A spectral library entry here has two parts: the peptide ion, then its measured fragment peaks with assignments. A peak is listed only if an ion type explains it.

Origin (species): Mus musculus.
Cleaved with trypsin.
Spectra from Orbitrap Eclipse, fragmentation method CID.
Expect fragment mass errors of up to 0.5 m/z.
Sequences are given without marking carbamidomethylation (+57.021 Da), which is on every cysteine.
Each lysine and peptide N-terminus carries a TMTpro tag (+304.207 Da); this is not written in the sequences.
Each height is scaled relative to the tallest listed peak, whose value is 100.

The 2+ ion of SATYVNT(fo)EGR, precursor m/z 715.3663
(232.3,18) (y2+)
(364.3,7) (a1+)
(392.4,33) (b1+)
(463.4,11) (b2+)
(546.3,8) (b3-H2O+)
(564.4,46) (b3+)
(604.1,21) (y5+)
(727.5,43) (b4+)
(826.3,35) (b5+)
(827.2,6) (b5+ 13C)
(866.3,29) (y7+)
(940.5,38) (b6+)
(967.5,41) (y8+)
(1038.6,73) (y9+)
(1069.7,16) (b7+)
(1198.6,100) (b8+)
(1199.7,6) (b8+ 13C)
(1255.8,14) (b9+)
(1256.6,6) (b9+ 13C)
Probability correct: 0.90